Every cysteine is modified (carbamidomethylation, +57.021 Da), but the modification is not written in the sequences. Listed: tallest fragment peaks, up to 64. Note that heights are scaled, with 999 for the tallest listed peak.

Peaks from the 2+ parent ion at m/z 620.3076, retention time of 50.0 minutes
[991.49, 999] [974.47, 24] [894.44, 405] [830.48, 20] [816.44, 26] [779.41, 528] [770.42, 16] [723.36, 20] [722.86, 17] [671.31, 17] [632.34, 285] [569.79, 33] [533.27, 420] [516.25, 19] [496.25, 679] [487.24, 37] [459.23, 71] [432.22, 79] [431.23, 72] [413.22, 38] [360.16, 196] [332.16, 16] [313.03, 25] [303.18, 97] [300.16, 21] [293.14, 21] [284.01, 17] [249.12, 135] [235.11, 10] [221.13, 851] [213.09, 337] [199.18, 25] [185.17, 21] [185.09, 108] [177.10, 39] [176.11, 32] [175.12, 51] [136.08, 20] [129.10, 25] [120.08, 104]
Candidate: TFPDFVTEGAR (0.99)
Elemental formula: C56H82N14O18
Monoisotopic mass: 1238.5932 Da
Error: +6.0 ppm
Explained intensity: 92%
Protein: Aurora kinase A (AURKA, O14965)
Organism: Homo sapiens
Neutral mass: 1238.601 Da
Peak annotations:
y9	991.49
a2	221.13
y9^2	496.25
y7	779.41
y5	533.27
y8	894.44
int. PD	213.09
y6	632.34
int. FPD	360.16
b2	249.12
int. PD-CO	185.09
imm F	120.08
y3	303.18
y4	432.22
int. PDFV	459.23
y1	175.12
y9-H2O^2	487.24
y10^2	569.79
y9-NH3	974.47
y5-NH3	516.25

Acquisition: Biological source: Homo sapiens. The spectra were recorded with HCD fragmentation.